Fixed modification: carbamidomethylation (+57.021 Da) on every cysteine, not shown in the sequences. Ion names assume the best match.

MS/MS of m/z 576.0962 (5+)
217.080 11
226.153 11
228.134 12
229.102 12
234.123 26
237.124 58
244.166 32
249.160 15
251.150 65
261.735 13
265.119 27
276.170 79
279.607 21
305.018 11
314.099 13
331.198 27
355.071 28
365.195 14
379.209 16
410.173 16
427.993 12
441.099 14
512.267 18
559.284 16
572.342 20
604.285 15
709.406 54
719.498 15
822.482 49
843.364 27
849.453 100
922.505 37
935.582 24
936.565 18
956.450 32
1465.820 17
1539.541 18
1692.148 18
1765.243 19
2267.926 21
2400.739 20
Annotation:
244.166 → y2
331.198 → y3
572.342 → y5
709.406 → y6
822.482 → y7
935.582 → y8
251.150 → b2
365.195 → b3
512.267 → b4
843.364 → b7
956.450 → b8
379.209 → internal LHQ
Candidate: IHNFSEDIKDSEVYTYLLHQISPK
Probability correct: 90%
Lower-ranked matches: n/a
Mods: none; Elemental formula: C131H198N32O41; Precursor error: +1.9 ppm; Share of listed intensity explained: 35%; Backbone bonds with an ion: 11 of 23; Source protein: Fimbrin (RRG08_033962, A0AAE0YRL4); Residues: 286-309; Taxon: Elysia crispata; Neutral mass: 2875.445 Da

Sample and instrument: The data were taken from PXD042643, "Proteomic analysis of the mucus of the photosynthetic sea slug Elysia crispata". Material from Elysia crispata was analysed. The study characterises the protein composition of mucus secreted by the photosynthetic sea slug Elysia crispata. Mucus was collected from laboratory-reared adults as three pooled samples (seven animals each) to assess sampling reproducibility and annotate mucus protein functions. Sample details: material: mucus; time: adult. Protease for the digest: trypsin. Which instrument and fragmentation? Q Exactive and HCD.